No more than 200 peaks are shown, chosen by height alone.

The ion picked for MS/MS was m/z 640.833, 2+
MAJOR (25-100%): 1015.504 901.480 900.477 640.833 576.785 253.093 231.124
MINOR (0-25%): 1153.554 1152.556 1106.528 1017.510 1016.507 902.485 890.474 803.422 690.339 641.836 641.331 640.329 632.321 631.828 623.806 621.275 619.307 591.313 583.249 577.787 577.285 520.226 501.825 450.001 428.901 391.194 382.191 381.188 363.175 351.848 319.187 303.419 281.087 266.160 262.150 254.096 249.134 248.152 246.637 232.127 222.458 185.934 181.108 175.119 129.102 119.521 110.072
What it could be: {"KHDPLAVEESR": "99%"}
Modified residues: none
Molecular formula: C54H89N17O19
Theoretical neutral mass: 1279.6521 Da
Bonds covered: 9 of 10
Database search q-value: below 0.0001
Protein's organism: Bacillus atrophaeus
Neutral mass: 1279.651 Da
Residues whose order the peaks leave open: V7-E8
Annotated peaks: 175.12 y1, 262.15 y2, 391.19 y3, 619.31 y5, 690.34 y6, 803.42 y7, 900.48 y8, 1015.50 y9, 1152.56 y10, 576.79 y10 2+, 266.16 b2, 381.19 b3, 890.47 b8, 248.15 b2-H2O, 249.13 b2-NH3, 363.18 b3-H2O, 631.83 precursor-H2O 2+, 632.32 precursor-NH3 2+, 640.83 precursor 2+, 253.09 internal-HD, 110.07 immonium H, 254.10 internal-HD 13C, 382.19 b3 13C, 577.29 y10 2+ 13C, 577.79 y10 2+ 13C2, 641.33 precursor 2+ 13C, 641.84 precursor 2+ 13C2, 901.48 y8 13C, 902.49 y8 13C2, 1016.51 y9 13C, 1017.51 y9 13C2, 1153.55 y10 13C

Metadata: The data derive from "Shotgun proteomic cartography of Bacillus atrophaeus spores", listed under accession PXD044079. Species of origin: Bacillus atrophaeus ATCC 9372. The proteins were cleaved with trypsin. Source instrument: Q Exactive HF.